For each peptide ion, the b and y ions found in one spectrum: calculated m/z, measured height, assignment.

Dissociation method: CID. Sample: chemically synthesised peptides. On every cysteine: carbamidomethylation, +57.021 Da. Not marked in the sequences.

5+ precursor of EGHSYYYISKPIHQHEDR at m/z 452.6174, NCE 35
```text
145.577 1 y2(2+)
175.119 1 y1
186.087 1 y4(3+)
187.071 1 b2
206.085 1 b4(2+)
210.098 1 y3(2+)
274.460 1 y6(3+)
287.616 1 b5(2+)
290.146 2 y2
312.155 1 y7(3+)
324.130 1 b3
342.657 1 y5(2+)
344.505 1 y8(3+)
369.148 1 b6(2+)
387.204 3 y9(3+)
410.193 1 b10(3+)
411.162 3 b4
411.186 3 y6(2+)
416.214 33 y10(3+)
419.188 2 y3
453.909 1 y11(3+)
467.728 1 y7(2+)
480.238 1 b12(3+)
508.264 100 y12(3+)
516.255 17 y8(2+)
525.925 1 b13(3+)
556.247 10 y4
568.611 1 b14(3+)
574.226 1 b5
580.302 6 y9(2+)
614.297 1 b15(3+)
614.785 1 b10(2+)
623.818 11 y10(2+)
645.983 1 y15(3+)
657.311 1 b16(3+)
663.312 1 b11(2+)
680.360 1 y11(2+)
684.306 1 y5
691.669 1 y16(3+)
695.654 1 b17(3+)
710.677 1 y17(3+)
737.289 1 b6
761.892 1 y12(2+)
788.383 1 b13(2+)
821.365 1 y6
843.423 1 y13(2+)
900.352 1 b7
934.449 1 y7
968.471 1 y15(2+)
985.463 1 b16(2+)
1031.502 1 y8
```

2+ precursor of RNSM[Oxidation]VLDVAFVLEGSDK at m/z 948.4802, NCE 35
```text
271.151 1 b2
349.172 8 y3
358.183 3 b3
406.193 42 y4
466.237 5 b8(2+)
501.755 16 b9(2+)
505.219 4 b4
532.785 3 y10(2+)
535.236 30 y5
575.290 14 b10(2+)
590.298 3 y11(2+)
604.287 8 b5
624.824 10 b11(2+)
648.320 72 y6
681.366 3 b12(2+)
696.374 8 y13(2+)
717.371 15 b6
747.388 26 y7
774.398 9 b14(2+)
813.408 74 y15(2+)
832.398 100 b7
870.430 4 y16(2+)
875.427 8 b16(2+)
894.457 56 y8
931.467 61 b8
965.494 27 y9
1002.504 38 b9
1064.562 92 y10
1149.572 40 b10
1179.589 17 y11
1248.641 69 b11
1292.673 10 y12
1361.725 44 b12
1391.742 4 y13
1490.767 50 b13
1547.789 14 b14
1625.809 4 y15
1634.821 7 b15
1739.852 4 y16
1749.848 19 b16
```

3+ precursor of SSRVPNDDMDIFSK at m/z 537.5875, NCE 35
```text
166.090 1 b3(2+)
175.071 3 b2
234.145 8 y2
264.150 4 b5(2+)
305.166 1 y5(2+)
321.172 18 b6(2+)
331.172 9 b3
370.686 10 y6(2+)
378.685 41 b7(2+)
381.213 29 y3
430.241 46 b4
436.199 63 b8(2+)
485.713 10 y8(2+)
494.297 33 y4
501.719 44 b9(2+)
559.233 19 b10(2+)
591.261 45 y10(2+)
609.324 91 y5
615.775 12 b11(2+)
640.795 5 y11(2+)
641.337 18 b6
689.309 11 b12(2+)
718.846 25 y12(2+)
732.825 7 b13(2+)
740.365 100 y6
756.363 13 b7
762.362 10 y13(2+)
855.392 33 y7
871.390 18 b8
970.419 23 y8
1002.431 1 b9
1084.462 2 y9
1117.458 3 b10
1181.514 1 y10
1230.542 1 b11
```

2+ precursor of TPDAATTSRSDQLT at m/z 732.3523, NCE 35
```text
233.150 2 y2
314.135 4 b3
361.208 1 y3
385.172 5 b4
451.222 1 b9(2+)
454.228 1 y8(2+)
456.209 7 b5
476.235 1 y4
540.270 1 y10(2+)
552.252 6 b11(2+)
557.257 6 b6
563.267 2 y5
616.281 45 b12(2+)
633.302 1 y12(2+)
672.823 100 b13(2+)
681.828 9 y13(2+)
719.368 6 y6
745.336 1 b8
806.400 15 y7
901.437 12 b9
907.448 17 y8
988.469 6 b10
1008.496 29 y9
1079.533 16 y10
1103.496 11 b11
1150.570 6 y11
1231.555 17 b12
1265.597 3 y12
1344.639 1 b13
1362.650 1 y13
```

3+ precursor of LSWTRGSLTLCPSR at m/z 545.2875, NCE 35
```text
175.119 6 y1
180.106 2 y3(2+)
201.123 8 b2
260.121 4 y4(2+)
262.151 2 y2
322.679 1 b5(2+)
351.190 1 b6(2+)
359.204 31 y3
367.187 8 y6(2+)
387.203 3 b3
394.706 3 b7(2+)
451.248 9 b8(2+)
467.245 7 y8(2+)
488.250 9 b4
495.755 4 y9(2+)
501.772 20 b9(2+)
519.234 56 y4
558.314 6 b10(2+)
573.806 3 y10(2+)
624.330 28 y11(2+)
632.318 21 y5
638.329 14 b11(2+)
644.352 3 b5
686.856 8 b12(2+)
701.373 35 b6
717.370 100 y12(2+)
730.372 7 b13(2+)
733.366 17 y6
760.886 33 y13(2+)
788.405 5 b7
846.450 3 y7
901.489 7 b8
933.482 1 y8
990.504 1 y9
1002.537 5 b9
1115.621 2 b10
1275.651 1 b11
```

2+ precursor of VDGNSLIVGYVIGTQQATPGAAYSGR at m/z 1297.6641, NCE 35
```text
386.167 1 b4
473.199 1 b5
482.236 5 y4
553.273 6 y5
586.283 1 b6
624.310 2 y6
654.321 1 y13(2+)
681.331 5 y7
699.367 4 b7
739.373 1 y15(2+)
778.384 100 y8
798.436 3 b8
855.457 1 b9
870.439 1 y17(2+)
879.432 33 y9
948.484 1 y19(2+)
950.469 15 y10
1018.520 8 b10
1061.568 3 y21(2+)
1078.528 15 y11
1117.589 9 b11
1190.616 5 y24(2+)
1206.586 12 y12
1230.673 16 b12
1287.694 1 b13
1307.634 7 y13
1364.655 52 y14
1388.742 3 b14
1477.739 23 y15
1516.801 3 b15
1576.808 11 y16
1644.859 3 b16
1715.896 7 b17
1739.871 3 y17
1796.893 17 y18
1816.944 12 b18
1895.961 7 y19
1913.997 1 b19
1971.018 1 b20
```

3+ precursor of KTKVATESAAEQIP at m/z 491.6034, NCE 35
```text
229.155 1 y2
229.160 1 b4(2+)
230.150 1 b2
315.203 1 b6(2+)
357.213 1 y3
358.245 1 b3
379.724 1 b7(2+)
423.240 1 b8(2+)
457.313 1 b4
458.759 1 b9(2+)
486.256 1 y4
494.277 1 b10(2+)
528.350 1 b5
557.293 1 y5
558.798 1 b11(2+)
622.330 1 y12(2+)
622.828 15 b12(2+)
628.330 1 y6
629.398 1 b6
672.854 1 y13(2+)
679.370 100 b13(2+)
715.362 1 y7
758.441 1 b7
844.405 1 y8
845.473 1 b8
916.510 1 b9
987.547 1 b10
1116.589 1 b11
1244.648 1 b12
```

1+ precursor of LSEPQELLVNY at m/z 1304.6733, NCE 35
```text
427.219 1 b4
508.277 2 y4
555.277 2 b5
621.361 5 y5
684.320 6 b6
750.403 7 y6
797.404 31 b7
878.462 73 y7
910.488 56 b8
975.515 54 y8
1009.556 100 b9
1104.557 9 y9
1123.599 72 b10
1191.589 2 y10
```

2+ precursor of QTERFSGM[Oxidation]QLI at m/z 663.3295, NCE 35
```text
230.114 2 b2
245.186 2 y2
359.156 1 b3
373.245 2 y3
375.182 1 b6(2+)
477.211 5 b8(2+)
484.255 1 y8(2+)
515.257 6 b4
520.280 2 y4
541.240 22 b9(2+)
548.776 5 y9(2+)
577.301 6 y5
597.782 100 b10(2+)
599.300 7 y10(2+)
749.358 6 b6
806.379 1 b7
811.402 3 y7
953.415 9 b8
967.503 2 y8
1081.473 6 b9
1096.546 7 y9
1194.557 1 b10
1197.593 1 y10
```

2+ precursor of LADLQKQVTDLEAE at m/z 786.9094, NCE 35
```text
219.098 1 y2
300.155 7 b3
348.140 7 y3
399.229 1 b7(2+)
413.239 5 b4
448.764 1 b8(2+)
461.224 10 y4
499.287 2 b9(2+)
541.298 20 b5
556.801 11 b10(2+)
576.251 9 y5
580.793 1 y10(2+)
613.343 32 b11(2+)
637.335 4 y11(2+)
669.393 30 b6
677.299 100 y6
677.864 100 b12(2+)
694.849 4 y12(2+)
713.383 72 b13(2+)
730.367 3 y13(2+)
776.367 4 y7
797.452 10 b7
896.520 61 b8
904.426 8 y8
997.568 34 b9
1032.521 15 y9
1112.595 27 b10
1160.579 6 y10
1225.679 43 b11
1273.663 1 y11
1354.721 26 b12
1388.690 1 y12
1425.758 1 b13
1459.728 1 y13
```

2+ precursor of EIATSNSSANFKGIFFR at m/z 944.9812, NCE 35
```text
314.171 3 b3
322.187 5 y2
415.219 4 b4
469.256 41 y3
502.251 2 b5
514.787 2 y8(2+)
550.306 2 y9(2+)
582.340 9 y4
593.822 2 y10(2+)
616.294 3 b6
625.804 5 b12(2+)
637.338 8 y11(2+)
639.361 86 y5
654.315 4 b13(2+)
694.359 15 y12(2+)
703.326 5 b7
737.875 27 y13(2+)
767.456 25 y6
784.391 9 b15(2+)
788.399 63 y14(2+)
790.358 4 b8
823.918 100 y15(2+)
857.925 10 b16(2+)
861.395 14 b9
880.460 45 y16(2+)
914.525 78 y7
975.438 3 b10
1028.568 37 y8
1099.605 27 y9
1122.506 11 b11
1186.637 30 y10
1250.601 8 b12
1273.669 32 y11
1307.623 4 b13
1387.712 25 y12
1420.707 23 b14
1474.744 23 y13
1567.775 2 b15
1575.791 7 y14
1646.828 4 y15
1714.844 7 b16
```

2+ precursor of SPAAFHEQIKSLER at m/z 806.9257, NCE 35
```text
256.129 13 b3
304.162 11 y2
327.166 10 b4
370.672 1 b7(2+)
417.246 6 y3
437.261 5 y7(2+)
474.235 18 b5
491.243 13 b9(2+)
504.278 43 y4
555.291 22 b10(2+)
570.312 38 y9(2+)
598.807 10 b11(2+)
611.294 33 b6
632.373 48 y5
643.846 69 y10(2+)
655.349 7 b12(2+)
679.365 86 y11(2+)
714.883 100 y12(2+)
719.870 11 b13(2+)
740.336 42 b7
745.457 35 y6
763.410 72 y13(2+)
868.395 21 b8
873.515 42 y7
981.479 24 b9
1002.558 59 y8
1109.574 13 b10
1139.617 80 y9
1196.606 5 b11
1286.685 34 y10
1309.690 10 b12
1357.722 17 y11
1428.759 7 y12
1438.733 53 b13
```

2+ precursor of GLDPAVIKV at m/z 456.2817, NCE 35
```text
171.113 20 b2
246.181 69 y2
286.140 34 b3
313.715 7 y6(2+)
359.265 13 y3
371.229 16 y7(2+)
383.193 2 b4
397.742 18 b8(2+)
427.771 1 y8(2+)
529.371 1 y5
553.298 15 b6
626.424 54 y6
666.382 100 b7
741.451 58 y7
794.477 11 b8
854.535 1 y8
```

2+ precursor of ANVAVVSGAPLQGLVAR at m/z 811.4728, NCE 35
```text
246.156 1 y2
285.156 3 b3
345.224 4 y3
356.193 4 b4
427.266 2 y8(2+)
455.261 12 b5
458.309 1 y4
491.296 1 y10(2+)
515.330 8 y5
534.812 1 y11(2+)
554.330 13 b6
584.346 1 y12(2+)
633.880 1 y13(2+)
641.362 13 b7
643.389 4 y6
669.399 1 y14(2+)
698.383 8 b8
718.933 1 y15(2+)
756.473 1 y7
769.420 47 b9
775.954 1 y16(2+)
853.525 100 y8
866.473 1 b10
924.562 23 y9
979.557 2 b11
981.584 54 y10
1068.616 50 y11
1107.616 5 b12
1164.637 1 b13
1167.684 32 y12
1266.753 6 y13
1277.721 4 b14
1337.790 2 y14
1376.790 4 b15
1436.858 1 y15
1447.827 2 b16
```